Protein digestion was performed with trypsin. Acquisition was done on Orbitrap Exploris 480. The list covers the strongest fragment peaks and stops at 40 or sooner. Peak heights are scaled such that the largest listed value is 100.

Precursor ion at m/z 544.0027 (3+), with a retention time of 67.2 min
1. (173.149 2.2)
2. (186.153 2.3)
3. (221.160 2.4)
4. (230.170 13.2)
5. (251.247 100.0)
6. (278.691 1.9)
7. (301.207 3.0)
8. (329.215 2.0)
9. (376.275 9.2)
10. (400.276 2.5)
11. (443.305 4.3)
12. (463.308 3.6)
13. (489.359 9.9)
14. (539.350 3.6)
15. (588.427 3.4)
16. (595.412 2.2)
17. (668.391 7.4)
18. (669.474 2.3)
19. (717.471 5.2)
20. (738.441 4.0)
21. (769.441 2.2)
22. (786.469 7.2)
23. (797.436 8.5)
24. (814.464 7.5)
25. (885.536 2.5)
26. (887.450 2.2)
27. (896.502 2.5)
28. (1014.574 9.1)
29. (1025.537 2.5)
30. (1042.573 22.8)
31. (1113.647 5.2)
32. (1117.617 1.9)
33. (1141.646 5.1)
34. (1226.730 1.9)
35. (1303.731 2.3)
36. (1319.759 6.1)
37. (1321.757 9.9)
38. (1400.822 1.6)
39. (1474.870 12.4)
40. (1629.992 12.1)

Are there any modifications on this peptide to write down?
Yes, modified as follows: a TMT 6/10/11-plex tag on the N-terminus, deamidation on Q5 and a TMT 6/10/11-plex tag on K10.

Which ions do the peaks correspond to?
230.170: cleaved tag
376.275: y1
489.359: y2
588.427: y3
668.391: b4-NH3
717.471: y4
786.469: a5
797.436: b5-NH3
814.464: b5
896.502: b6-NH3
1014.574: a7
1025.537: b7-NH3
1042.573: b7
1113.647: y8-H2O
1141.646: b8
1629.992: prec

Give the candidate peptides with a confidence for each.
#1 (tmt)-IREGQ(deam)VEVLK(tmt): 0.95